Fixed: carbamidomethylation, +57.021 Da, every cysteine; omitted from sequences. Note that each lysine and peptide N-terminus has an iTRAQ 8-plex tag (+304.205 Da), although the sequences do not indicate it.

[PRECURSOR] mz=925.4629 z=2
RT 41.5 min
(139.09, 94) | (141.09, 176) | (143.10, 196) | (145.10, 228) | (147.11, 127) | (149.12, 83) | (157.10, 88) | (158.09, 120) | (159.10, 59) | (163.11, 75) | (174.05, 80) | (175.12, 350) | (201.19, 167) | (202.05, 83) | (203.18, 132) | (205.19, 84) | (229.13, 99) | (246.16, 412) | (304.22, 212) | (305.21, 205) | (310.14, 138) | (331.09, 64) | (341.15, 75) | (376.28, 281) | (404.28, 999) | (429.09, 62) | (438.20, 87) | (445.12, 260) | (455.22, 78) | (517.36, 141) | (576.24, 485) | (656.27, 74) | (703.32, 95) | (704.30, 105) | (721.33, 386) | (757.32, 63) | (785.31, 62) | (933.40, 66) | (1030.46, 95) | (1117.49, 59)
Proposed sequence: VISESPPDQW(diox)EAR [strong]
Modifications: dioxidation on W10 | Mass error: -2.6 ppm | Backbone bonds with an ion: 8 of 12 | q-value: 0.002
Peak identities: 404.28 b1; 576.24 y4-NH3; 246.16 y2; 721.33 y5; 175.12 y1; 376.28 a1; 305.21 intact tag; 517.36 b2; 310.14 PPD internal; 158.09 y1-NH3; 704.30 y5-NH3; 229.13 y2-NH3; 703.32 y5-H2O; 1030.46 y8; 438.20 PPDQ internal; 341.15 PDQ internal; 656.27 PPDQW(diox) internal; 933.40 y7; 785.31 PPDQW(diox)E internal; 1117.49 y9

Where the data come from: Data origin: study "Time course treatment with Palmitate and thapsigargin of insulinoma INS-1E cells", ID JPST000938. The sample is from Rattus rattus. Experimental condition: material: INS-1E insulinoma cells; strain: INS-1E. Digestion of the proteins employed trypsin. Mass spectrometer LTQ Orbitrap Velos, fragmentation HCD.